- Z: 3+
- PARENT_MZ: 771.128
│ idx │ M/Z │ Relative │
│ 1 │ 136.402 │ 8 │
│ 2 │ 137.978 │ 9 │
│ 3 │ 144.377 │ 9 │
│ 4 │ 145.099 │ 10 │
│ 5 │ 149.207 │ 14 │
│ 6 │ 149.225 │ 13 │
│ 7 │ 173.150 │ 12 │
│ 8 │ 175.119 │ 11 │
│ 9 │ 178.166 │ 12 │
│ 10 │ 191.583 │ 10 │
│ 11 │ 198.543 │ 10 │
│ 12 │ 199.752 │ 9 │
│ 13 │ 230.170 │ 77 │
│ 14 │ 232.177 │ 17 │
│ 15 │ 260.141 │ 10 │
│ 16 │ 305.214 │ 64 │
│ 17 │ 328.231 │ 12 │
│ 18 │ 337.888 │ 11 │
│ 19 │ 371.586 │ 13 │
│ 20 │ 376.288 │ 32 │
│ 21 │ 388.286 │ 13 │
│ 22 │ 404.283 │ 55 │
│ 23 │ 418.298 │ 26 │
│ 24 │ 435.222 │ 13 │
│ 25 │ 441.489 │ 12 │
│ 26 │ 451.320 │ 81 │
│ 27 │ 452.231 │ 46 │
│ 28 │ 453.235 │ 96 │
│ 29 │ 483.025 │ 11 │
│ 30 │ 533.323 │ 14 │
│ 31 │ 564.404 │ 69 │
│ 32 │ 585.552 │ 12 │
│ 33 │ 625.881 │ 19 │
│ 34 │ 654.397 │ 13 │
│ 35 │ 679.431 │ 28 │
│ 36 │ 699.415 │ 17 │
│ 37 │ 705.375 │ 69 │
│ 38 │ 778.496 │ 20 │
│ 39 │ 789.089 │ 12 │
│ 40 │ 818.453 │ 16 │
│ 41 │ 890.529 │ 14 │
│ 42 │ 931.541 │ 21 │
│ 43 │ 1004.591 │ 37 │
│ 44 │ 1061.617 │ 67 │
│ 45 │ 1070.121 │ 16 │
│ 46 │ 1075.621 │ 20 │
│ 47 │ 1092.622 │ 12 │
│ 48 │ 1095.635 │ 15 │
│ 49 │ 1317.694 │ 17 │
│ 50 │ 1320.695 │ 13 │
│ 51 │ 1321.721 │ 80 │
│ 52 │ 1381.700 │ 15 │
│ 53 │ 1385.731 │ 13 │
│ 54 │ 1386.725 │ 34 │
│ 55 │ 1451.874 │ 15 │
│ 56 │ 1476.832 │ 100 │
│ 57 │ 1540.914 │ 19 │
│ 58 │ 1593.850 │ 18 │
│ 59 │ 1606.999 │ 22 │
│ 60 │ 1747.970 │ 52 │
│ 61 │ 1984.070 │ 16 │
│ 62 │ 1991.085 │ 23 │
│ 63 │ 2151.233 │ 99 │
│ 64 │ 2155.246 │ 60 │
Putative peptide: no confident match
Measured neutral mass: 2310.362 Da

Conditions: The biological material was derived from Mus musculus. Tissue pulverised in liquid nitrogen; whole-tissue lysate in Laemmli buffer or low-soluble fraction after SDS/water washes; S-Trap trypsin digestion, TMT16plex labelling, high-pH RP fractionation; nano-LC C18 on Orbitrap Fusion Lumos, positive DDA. Cleavage enzyme: trypsin. Which instrument? Orbitrap Fusion Lumos.